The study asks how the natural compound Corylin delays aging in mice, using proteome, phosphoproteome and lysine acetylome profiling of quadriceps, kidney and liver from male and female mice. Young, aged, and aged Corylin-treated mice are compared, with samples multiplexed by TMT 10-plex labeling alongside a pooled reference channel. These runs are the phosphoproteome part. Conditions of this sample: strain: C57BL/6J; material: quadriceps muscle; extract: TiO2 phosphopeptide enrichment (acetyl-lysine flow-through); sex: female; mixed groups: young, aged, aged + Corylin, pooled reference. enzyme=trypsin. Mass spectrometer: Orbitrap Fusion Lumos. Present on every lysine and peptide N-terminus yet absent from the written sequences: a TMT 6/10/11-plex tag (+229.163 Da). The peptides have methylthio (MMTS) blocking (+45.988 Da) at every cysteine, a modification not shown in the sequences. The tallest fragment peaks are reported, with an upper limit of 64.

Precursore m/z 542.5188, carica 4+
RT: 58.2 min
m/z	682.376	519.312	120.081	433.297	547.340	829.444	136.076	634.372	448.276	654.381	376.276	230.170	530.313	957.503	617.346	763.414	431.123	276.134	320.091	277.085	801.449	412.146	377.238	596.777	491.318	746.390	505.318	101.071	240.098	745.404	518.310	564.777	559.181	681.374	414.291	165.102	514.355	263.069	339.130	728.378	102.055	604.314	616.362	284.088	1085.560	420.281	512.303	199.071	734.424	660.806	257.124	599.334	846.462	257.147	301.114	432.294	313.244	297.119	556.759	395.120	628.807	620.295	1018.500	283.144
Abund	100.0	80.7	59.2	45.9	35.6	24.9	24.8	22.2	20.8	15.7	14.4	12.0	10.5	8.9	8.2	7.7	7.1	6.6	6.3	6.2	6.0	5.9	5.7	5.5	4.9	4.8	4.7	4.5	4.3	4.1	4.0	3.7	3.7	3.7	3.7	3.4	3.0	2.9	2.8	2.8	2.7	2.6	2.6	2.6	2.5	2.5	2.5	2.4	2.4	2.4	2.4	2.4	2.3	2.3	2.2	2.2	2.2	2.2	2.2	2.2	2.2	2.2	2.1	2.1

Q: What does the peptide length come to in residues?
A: The peptide has 15 residues.

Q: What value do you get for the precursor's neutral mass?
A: (m/z − 1.00728) × 4 = 2166.046 Da.

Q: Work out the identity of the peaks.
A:
y1 +K: 376.276
y2 +G: 433.297
y3 +N: 547.340
y4 +S: 634.372
y5 +E: 763.414
b1 +F: 377.238
b2 +A: 448.276
b3 +A: 519.312
b4 +Y: 682.376
b5 +F: 829.444
b6 +Q: 957.503
b7 +Q: 1085.560
y3-NH3: 530.313
y4-H2O: 616.362
y4-NH3: 617.346
y5-H2O: 745.404
y5-NH3: 746.390
y8-CH4SO: 1018.500
y9-H2O++: 596.777
y10-H2O++: 660.806
a2: 420.281
a3: 491.318
a4: 654.381
a5: 801.449
int QQ: 257.124
int DM(+15.99): 263.069
int FQ: 276.134
int M(+15.99)E: 277.085
int QGD: 301.114
int GDM(+15.99): 320.091
Q immonium: 101.071
E immonium: 102.055
F immonium: 120.081
Y immonium: 136.076
intact tag: 230.170

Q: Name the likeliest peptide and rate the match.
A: FAAYFQQGDM(+15.99)ESNGK [0.99]